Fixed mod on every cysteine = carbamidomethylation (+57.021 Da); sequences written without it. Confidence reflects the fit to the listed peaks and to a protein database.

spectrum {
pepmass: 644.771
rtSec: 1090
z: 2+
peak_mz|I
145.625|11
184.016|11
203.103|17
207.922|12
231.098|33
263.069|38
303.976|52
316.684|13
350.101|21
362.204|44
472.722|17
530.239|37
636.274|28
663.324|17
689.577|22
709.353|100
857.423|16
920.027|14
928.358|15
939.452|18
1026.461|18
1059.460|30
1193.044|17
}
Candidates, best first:
- M[Oxidation]DSTEPSYSQK: probable
Chemical formula: C52H81N13O23S
Matched intensity: 34%
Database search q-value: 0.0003
From protein: Elongation factor 1-alpha (eef1a1a, Q6P969)
Protein's organism: Danio rerio
Order taken from the database: M1-D2, T4-E5, P6-Y8, S9-K11
Assignments: 709.353: y6 | 362.204: y3 | 263.069: b2 | 350.101: b3

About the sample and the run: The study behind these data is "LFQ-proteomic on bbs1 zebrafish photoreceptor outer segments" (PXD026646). The sample was prepared from Danio rerio. Sample details: material: photoreceptor outer segments (retina); genotype: bbs1 knockout; time: adult, 5 months; extract: sucrose gradient enriched outer segments. Digestion enzyme: trypsin. Peptides were fragmented with HCD and the spectra were recorded on Q Exactive HF.